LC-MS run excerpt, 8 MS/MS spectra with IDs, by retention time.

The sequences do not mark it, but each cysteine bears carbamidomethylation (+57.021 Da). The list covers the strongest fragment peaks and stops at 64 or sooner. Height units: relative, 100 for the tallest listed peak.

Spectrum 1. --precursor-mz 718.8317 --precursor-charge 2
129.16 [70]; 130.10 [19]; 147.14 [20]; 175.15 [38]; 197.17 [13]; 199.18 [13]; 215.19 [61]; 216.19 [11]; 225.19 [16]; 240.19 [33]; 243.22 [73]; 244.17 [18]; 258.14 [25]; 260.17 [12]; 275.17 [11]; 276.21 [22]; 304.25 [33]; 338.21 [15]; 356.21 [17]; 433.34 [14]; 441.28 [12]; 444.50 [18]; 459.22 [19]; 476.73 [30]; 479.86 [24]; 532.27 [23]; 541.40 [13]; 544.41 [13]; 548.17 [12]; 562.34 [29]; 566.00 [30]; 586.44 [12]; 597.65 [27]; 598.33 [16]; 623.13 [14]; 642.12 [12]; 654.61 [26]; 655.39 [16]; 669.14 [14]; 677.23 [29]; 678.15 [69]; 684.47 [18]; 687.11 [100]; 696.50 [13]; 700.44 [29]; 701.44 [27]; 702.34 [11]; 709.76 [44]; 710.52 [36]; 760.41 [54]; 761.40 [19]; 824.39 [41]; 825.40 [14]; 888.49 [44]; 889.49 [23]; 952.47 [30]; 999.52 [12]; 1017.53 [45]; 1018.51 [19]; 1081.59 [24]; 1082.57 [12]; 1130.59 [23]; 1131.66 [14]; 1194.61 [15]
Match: ELLEKM[+15.9949]DEEER - 0.99
Error: -0.9 ppm; Share of listed intensity explained: 39%; Precursor neutral mass: 1435.649 Da
Peak annotations: 175.15: y1; 304.25: y2; 433.34: y3; 562.34: y4; 677.23: y5; 824.39: y6; 952.47: y7; 476.73: y7^2+; 1081.59: y8; 541.40: y8^2+; 1194.61: y9; 654.61: y10^2+; 243.22: b2; 356.21: b3; 760.41: b6; 225.19: b2-H2O; 338.21: b3-H2O; 215.19: a2; 709.76: precursor-H2O^2+; 761.40: b6 isotope; 825.40: y6 isotope; 1082.57: y8 isotope

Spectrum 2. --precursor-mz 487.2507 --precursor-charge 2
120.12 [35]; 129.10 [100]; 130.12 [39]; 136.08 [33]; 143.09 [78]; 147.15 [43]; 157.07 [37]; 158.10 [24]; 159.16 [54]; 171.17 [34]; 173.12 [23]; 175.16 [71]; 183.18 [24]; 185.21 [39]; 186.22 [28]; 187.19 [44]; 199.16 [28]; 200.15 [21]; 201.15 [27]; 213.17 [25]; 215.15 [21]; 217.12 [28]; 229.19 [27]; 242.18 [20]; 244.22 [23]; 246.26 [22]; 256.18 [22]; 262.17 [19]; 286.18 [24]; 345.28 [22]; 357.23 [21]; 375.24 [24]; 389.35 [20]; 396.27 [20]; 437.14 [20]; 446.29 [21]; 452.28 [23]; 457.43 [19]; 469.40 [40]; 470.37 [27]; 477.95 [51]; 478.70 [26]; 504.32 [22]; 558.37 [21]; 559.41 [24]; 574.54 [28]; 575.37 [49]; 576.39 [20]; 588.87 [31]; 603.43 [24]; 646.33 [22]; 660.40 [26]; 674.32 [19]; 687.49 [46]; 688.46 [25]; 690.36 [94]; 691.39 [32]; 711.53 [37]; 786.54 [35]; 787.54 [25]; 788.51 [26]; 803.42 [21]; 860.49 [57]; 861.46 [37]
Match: LGIDAEEAR - 0.99
Error: -0.8 ppm; Share of listed intensity explained: 36%; Precursor neutral mass: 972.487 Da
Peak annotations: 175.16: y1; 246.26: y2; 375.24: y3; 504.32: y4; 575.37: y5; 690.36: y6; 803.42: y7; 860.49: y8; 171.17: b2; 157.07: y1-H2O; 229.19: y2-NH3; 357.23: y3-H2O; 452.28: b5-H2O; 143.09: a2; 256.18: a3; 477.95: precursor-H2O^2+; 576.39: y5 isotope; 691.39: y6 isotope; 861.46: y8 isotope

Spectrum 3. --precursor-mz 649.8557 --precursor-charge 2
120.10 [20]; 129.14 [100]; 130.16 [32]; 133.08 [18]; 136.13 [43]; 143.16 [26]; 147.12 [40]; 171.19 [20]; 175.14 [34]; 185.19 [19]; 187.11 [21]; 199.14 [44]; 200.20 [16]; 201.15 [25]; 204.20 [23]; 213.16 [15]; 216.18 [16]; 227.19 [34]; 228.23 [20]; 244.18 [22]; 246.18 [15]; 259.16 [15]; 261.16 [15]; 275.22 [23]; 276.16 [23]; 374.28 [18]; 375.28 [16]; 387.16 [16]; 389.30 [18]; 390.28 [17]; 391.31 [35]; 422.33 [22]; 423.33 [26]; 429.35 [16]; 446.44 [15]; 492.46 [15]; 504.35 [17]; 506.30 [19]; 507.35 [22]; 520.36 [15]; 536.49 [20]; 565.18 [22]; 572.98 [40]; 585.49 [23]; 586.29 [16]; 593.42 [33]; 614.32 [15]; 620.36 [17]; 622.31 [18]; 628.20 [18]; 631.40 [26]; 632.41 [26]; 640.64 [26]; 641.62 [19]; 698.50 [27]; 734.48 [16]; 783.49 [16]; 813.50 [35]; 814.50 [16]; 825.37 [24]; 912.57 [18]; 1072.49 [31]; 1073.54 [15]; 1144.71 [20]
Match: LGDTVDIRGPAGK - 0.99
Error: -1.7 ppm; Share of listed intensity explained: 29%; Precursor neutral mass: 1297.697 Da
Peak annotations: 147.12: y1; 204.20: y2; 275.22: y3; 429.35: y5; 585.49: y6; 698.50: y7; 813.50: y8; 912.57: y9; 507.35: y10^2+; 593.42: y12^2+; 171.19: b2; 387.16: b4; 129.14: y1-H2O; 143.16: a2; 814.50: y8 isotope

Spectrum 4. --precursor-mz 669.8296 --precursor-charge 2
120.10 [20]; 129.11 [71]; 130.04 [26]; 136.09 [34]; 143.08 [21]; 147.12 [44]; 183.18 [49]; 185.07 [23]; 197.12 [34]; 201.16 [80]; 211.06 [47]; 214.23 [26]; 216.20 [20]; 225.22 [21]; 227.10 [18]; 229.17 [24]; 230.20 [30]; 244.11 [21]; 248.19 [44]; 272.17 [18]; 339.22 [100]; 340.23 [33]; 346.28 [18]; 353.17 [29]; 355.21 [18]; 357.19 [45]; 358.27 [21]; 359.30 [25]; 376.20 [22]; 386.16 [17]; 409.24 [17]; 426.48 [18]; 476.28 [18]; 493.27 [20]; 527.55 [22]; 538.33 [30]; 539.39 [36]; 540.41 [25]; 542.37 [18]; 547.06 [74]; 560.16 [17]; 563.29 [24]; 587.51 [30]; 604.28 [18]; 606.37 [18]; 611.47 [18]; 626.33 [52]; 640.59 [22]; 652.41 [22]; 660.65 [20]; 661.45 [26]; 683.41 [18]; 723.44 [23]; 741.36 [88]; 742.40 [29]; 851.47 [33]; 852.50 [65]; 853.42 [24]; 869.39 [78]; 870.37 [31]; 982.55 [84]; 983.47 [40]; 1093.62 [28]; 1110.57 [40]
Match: EVQLQDSYQTK - 0.99
Error: -1.2 ppm; Share of listed intensity explained: 49%; Precursor neutral mass: 1337.645 Da
Peak annotations: 147.12: y1; 248.19: y2; 376.20: y3; 539.39: y4; 626.33: y5; 741.36: y6; 869.39: y7; 982.55: y8; 1110.57: y9; 229.17: b2; 357.19: b3; 129.11: y1-H2O; 230.20: y2-H2O; 359.30: y3-NH3; 211.06: b2-H2O; 339.22: b3-H2O; 201.16: a2; 136.09: imm Y; 742.40: y6 isotope; 870.37: y7 isotope; 983.47: y8 isotope

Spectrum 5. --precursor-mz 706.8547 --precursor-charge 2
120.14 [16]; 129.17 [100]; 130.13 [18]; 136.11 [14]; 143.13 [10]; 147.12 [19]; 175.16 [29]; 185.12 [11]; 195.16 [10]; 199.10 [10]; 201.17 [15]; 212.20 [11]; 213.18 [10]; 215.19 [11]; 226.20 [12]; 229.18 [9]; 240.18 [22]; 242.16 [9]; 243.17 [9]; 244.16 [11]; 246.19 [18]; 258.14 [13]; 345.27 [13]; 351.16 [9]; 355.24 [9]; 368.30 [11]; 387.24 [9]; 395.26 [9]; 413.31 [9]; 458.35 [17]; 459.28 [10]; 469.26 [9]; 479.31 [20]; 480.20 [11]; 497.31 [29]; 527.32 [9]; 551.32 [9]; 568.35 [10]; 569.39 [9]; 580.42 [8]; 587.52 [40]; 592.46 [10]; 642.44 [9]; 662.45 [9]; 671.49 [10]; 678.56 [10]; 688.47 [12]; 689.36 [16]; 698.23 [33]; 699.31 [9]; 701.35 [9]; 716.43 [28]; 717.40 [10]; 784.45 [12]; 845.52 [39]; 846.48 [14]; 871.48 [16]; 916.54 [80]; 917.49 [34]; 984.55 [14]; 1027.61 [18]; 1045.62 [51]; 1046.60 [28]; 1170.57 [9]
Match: [-17.0265]-QQKEAEEELVAR - 0.99
Error: +0.4 ppm; Share of listed intensity explained: 53%; Precursor neutral mass: 1411.695 Da
Peak annotations: 175.16: y1; 246.19: y2; 345.27: y3; 458.35: y4; 716.43: y6; 845.52: y7; 916.54: y8; 1045.62: y9; 240.18: b2; 368.30: b3; 497.31: b4; 568.35: b5; 229.18: y2-NH3; 1027.61: y9-H2O; 351.16: b3-NH3; 479.31: b4-H2O; 551.32: b5-NH3; 212.20: a2; 469.26: a4; 587.52: y5 or y10^2+; 698.23: precursor-H2O^2+; 717.40: y6 isotope; 846.48: y7 isotope; 917.49: y8 isotope; 1046.60: y9 isotope

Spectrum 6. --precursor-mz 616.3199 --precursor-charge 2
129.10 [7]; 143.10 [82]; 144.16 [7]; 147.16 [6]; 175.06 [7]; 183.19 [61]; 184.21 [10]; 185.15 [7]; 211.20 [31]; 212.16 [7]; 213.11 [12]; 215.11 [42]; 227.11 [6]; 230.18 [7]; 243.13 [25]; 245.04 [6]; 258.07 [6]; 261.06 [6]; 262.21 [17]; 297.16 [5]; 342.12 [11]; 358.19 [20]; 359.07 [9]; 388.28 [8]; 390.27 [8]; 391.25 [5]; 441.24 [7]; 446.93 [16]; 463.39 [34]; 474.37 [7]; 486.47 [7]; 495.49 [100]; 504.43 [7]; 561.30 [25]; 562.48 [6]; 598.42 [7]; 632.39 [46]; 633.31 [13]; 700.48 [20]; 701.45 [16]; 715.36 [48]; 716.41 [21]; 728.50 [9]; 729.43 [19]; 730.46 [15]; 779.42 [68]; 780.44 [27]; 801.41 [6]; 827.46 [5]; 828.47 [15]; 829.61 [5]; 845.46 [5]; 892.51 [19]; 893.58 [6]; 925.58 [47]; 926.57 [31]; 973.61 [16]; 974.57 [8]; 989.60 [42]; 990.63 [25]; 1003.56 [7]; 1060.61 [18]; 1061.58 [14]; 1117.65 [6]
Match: IEPIM[+15.9949]AGLESR - 0.99
Error: -2.1 ppm; Share of listed intensity explained: 42%; Precursor neutral mass: 1230.625 Da
Peak annotations: 175.06: y1; 262.21: y2; 391.25: y3; 504.43: y4; 561.30: y5; 632.39: y6; 779.42: y7; 390.27: y7^2+; 892.51: y8; 446.93: y8^2+; 989.60: y9; 495.49: y9^2+; 243.13: b2; 728.50: b7; 215.11: a2; 562.48: y5 isotope; 633.31: y6 isotope; 780.44: y7 isotope; 893.58: y8 isotope; 990.63: y9 isotope

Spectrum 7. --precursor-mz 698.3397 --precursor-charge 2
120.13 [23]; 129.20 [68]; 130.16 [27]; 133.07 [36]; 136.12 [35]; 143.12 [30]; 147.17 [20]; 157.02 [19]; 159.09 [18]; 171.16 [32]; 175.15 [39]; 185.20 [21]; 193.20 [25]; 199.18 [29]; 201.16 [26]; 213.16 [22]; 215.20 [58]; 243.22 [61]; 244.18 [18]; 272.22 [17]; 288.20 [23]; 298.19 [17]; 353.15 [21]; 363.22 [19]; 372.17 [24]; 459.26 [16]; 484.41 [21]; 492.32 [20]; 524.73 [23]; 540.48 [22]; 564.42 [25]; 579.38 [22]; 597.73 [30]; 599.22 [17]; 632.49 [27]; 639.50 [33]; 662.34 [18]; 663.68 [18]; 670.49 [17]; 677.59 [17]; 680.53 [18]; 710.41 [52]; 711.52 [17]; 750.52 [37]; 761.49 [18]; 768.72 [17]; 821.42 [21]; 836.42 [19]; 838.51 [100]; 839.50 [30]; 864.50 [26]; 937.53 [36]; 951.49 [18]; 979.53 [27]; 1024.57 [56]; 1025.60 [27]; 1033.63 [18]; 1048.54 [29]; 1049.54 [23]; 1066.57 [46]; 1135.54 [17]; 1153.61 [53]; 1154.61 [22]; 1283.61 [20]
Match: LEESVQAFETSR - 0.99
Error: -2.1 ppm; Share of listed intensity explained: 41%; Precursor neutral mass: 1394.665 Da
Peak annotations: 175.15: y1; 363.22: y3; 492.32: y4; 639.50: y5; 710.41: y6; 838.51: y7; 937.53: y8; 1024.57: y9; 1153.61: y10; 243.22: b2; 372.17: b3; 459.26: b4; 1033.63: b9; 821.42: y7-NH3; 1135.54: y10-H2O; 215.20: a2; 120.13: imm F; 711.52: y6 isotope; 839.50: y7 isotope; 1025.60: y9 isotope; 1154.61: y10 isotope

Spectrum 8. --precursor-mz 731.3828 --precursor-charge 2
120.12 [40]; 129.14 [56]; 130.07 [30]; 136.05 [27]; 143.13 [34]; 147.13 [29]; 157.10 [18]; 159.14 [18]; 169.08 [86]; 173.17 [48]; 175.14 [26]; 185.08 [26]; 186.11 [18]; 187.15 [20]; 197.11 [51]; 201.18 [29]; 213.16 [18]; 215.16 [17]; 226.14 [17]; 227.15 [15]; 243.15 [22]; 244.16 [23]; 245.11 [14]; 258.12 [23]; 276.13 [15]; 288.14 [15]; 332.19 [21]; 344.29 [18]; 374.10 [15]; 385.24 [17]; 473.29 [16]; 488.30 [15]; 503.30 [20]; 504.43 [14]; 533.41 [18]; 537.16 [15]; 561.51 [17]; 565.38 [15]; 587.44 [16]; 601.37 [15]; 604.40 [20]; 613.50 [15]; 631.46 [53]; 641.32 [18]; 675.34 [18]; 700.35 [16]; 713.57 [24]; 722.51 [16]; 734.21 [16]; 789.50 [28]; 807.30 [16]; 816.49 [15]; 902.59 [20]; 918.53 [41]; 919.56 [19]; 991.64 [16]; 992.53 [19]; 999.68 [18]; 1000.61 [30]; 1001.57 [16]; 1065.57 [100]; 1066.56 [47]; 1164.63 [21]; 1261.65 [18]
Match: SLPVFENATENIK - 0.99
Error: -0.0 ppm; Share of listed intensity explained: 39%; Precursor neutral mass: 1460.751 Da
Peak annotations: 147.13: y1; 503.30: y4; 604.40: y5; 675.34: y6; 789.50: y7; 918.53: y8; 1065.57: y9; 533.41: y9^2+; 1164.63: y10; 1261.65: y11; 631.46: y11^2+; 201.18: b2; 129.14: y1-H2O; 173.17: a2; 722.51: precursor-H2O^2+; 120.12: imm F; 919.56: y8 isotope; 1066.56: y9 isotope

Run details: The sample material stems from Exaiptasia diaphana. Recorded for this sample: material: host tissue fraction (symbionts removed). Proteolysis: trypsin. Acquisition: HCD on Orbitrap Fusion Lumos. MS2 resolution: low (0.5 m/z tolerance).